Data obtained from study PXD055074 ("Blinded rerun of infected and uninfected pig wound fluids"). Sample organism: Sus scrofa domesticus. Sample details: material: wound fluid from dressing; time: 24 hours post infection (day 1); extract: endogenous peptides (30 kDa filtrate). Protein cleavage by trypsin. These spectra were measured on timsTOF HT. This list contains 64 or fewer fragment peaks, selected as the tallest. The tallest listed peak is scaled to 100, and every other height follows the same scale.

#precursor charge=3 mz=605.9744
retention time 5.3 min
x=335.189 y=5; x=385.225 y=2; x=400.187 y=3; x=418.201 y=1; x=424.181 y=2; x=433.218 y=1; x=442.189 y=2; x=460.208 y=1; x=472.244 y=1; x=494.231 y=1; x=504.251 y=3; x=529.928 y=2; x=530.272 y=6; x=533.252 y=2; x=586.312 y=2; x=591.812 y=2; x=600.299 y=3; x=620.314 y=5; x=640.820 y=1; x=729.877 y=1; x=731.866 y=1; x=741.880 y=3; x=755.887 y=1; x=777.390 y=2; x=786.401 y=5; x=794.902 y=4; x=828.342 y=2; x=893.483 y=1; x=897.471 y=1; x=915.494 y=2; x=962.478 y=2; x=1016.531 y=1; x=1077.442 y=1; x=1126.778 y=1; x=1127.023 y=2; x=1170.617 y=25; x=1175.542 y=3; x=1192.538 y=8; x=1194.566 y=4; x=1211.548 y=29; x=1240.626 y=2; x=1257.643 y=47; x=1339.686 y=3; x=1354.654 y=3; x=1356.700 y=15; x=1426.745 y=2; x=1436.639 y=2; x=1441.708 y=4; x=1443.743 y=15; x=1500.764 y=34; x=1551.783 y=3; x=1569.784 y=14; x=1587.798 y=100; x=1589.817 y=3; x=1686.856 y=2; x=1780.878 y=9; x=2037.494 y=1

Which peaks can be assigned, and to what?
335.189 is y3+, 472.244 is y4+, 915.494 is y8+, 1016.531 is y9+, 1170.617 is y11+, 1257.643 is y12+, 1356.700 is y13+, 1443.743 is y14+, 1500.764 is y15+, 1587.798 is y16+, 1686.856 is y17+, 460.208 is b5+, 897.471 is y8-H2O+, 1240.626 is y12-NH3+, 620.314 is y12-H2O++, 1339.686 is y13-NH3+, 1426.745 is y14-NH3+, 741.880 is y15-H2O++, 1569.784 is y16-H2O+, 442.189 is b5-H2O+, 600.299 is parent-NH3+++

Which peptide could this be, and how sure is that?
{"EVSGSVSPGTKSEVHTSK": 0.99}